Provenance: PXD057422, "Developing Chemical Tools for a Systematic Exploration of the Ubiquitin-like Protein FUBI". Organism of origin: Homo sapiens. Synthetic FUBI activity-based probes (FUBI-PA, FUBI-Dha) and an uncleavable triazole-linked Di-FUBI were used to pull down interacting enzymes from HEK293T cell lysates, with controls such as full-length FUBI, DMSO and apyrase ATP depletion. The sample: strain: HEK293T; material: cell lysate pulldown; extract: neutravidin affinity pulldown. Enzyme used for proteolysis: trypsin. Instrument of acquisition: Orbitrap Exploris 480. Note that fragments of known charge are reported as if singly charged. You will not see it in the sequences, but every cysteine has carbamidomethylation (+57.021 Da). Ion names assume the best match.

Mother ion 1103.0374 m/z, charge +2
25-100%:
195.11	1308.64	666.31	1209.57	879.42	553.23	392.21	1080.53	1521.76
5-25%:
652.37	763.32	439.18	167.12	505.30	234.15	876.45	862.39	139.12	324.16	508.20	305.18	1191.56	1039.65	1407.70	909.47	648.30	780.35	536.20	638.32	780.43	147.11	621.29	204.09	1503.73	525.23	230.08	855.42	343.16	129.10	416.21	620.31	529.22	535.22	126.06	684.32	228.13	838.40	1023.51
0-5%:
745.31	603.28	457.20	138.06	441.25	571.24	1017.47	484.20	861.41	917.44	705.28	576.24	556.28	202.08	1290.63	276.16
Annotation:
147.11	y1 +K
1080.53	y9
1308.64	y11 +LD
1407.70	y12 +V
129.10	y1-H2O
1290.63	y11-H2O
780.35	b8-H2O
879.42	b9-H2O
Candidates, best first:
1) ADAAPDEKVLDSGFREIEN(+0.98)K, 55%